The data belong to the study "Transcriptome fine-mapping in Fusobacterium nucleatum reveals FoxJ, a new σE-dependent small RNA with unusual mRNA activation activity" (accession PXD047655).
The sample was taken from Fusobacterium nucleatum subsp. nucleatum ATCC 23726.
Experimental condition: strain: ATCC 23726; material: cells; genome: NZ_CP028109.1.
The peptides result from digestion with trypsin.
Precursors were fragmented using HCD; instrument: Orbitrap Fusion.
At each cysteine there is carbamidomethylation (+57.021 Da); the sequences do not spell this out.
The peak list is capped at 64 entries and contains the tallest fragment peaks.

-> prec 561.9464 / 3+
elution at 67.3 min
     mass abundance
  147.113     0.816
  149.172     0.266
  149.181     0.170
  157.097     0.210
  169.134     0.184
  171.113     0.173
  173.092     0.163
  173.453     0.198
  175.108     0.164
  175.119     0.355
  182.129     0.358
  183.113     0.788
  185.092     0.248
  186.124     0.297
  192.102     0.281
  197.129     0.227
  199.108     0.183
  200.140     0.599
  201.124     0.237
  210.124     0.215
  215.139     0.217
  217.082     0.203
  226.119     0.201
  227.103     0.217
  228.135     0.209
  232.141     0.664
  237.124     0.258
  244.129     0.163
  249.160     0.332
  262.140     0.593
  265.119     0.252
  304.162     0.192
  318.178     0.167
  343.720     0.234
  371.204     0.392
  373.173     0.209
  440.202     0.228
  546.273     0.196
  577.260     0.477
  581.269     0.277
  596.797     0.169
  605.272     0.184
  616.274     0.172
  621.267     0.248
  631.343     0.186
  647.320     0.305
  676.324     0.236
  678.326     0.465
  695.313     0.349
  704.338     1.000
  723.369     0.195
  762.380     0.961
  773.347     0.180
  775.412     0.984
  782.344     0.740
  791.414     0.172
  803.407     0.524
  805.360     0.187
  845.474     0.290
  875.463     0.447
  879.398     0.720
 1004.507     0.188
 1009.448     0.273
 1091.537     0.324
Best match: QVYTTSEIGKWEDK [high, 99%]
Modifications: none; Molecular formula: C75H114N18O26; Monoisotopic mass: 1682.8152 Da; Mass error: +1.3 ppm; Intensity explained: 26%; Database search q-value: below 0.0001; Taxon: Fusobacterium nucleatum; Stretches of unproven order: Q1-V2, Y3-T4, G9-K10, W11-E12
Peaks accounted for:
m/z 762.380: y6
m/z 147.113: y1
m/z 200.140: a2
m/z 262.140: y2
m/z 577.260: y4
m/z 875.463: y7
m/z 1091.537: y9
m/z 210.124: b2-H2O
m/z 373.173: y3-H2O
m/z 228.135: b2
m/z 546.273: y9^2
m/z 1004.507: y8
m/z 596.797: y10^2
m/z 244.129: y2-H2O